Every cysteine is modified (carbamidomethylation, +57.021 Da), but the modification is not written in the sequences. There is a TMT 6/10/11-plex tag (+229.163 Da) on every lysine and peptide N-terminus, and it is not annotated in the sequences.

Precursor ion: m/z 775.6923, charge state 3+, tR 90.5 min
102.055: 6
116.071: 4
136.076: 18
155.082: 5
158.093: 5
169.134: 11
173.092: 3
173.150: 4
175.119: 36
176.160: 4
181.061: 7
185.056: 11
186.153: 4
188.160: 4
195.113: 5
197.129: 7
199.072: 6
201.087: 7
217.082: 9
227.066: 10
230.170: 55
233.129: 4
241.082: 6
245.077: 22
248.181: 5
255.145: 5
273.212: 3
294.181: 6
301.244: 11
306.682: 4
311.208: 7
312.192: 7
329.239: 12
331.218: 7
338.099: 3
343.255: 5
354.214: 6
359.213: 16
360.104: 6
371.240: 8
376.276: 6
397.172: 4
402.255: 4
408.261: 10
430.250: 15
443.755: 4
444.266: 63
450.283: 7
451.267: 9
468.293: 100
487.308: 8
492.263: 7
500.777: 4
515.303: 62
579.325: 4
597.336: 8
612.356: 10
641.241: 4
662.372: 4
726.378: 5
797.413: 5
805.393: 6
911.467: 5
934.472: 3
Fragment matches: E immonium at 102.055 | y1-17 at 158.093 | internal PV-28 at 169.134 | internal EA-28 at 173.092 | y1 at 175.119 | internal PP at 195.113 | internal PV at 197.129 | internal EA at 201.087 | internal DE-28 at 217.082 | internal DE-18 at 227.066 | whole tag at 230.170 | internal DE at 245.077 | internal PPV at 294.181 | a1 at 301.244 | b1 at 329.239 | y3-17 at 354.214 | internal DED at 360.104 | y3 at 371.240 | internal PPSD at 397.172 | b2 at 444.266 | y4-18 at 450.283 | y4-17 at 451.267 | y4 at 468.293 | a3 at 487.308 | b3 at 515.303 | y5-18 at 579.325 | y5 at 597.336 | b4 at 612.356 | internal PPSDED at 641.241 | y6 at 726.378 | y7 at 797.413 | b7 at 911.467
Possible identities:
  VDAPPSDEDEDEAEEPPVR (0.99)
Modified residues: only the fixed ones | Mass error: +2.4 ppm | Explained intensity: 72% | Bonds covered: 11 of 18 | Measured neutral mass: 2324.055 Da | Order not fixed by the main ion series: P5-D7, E8-E12, P17-V18

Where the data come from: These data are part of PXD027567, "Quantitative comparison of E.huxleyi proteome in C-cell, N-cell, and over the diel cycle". The specimen is from Emiliania huxleyi. Cells sonicated in SDS buffer, FASP/on-filter tryptic digest, TMT labelling, C18 desalting; nanoLC (EASY-nLC 1000, C18, 4 h gradient) on Q Exactive HF. Proteolysis was carried out with trypsin. The instrument was Q Exactive HF, and the fragmentation method was HCD.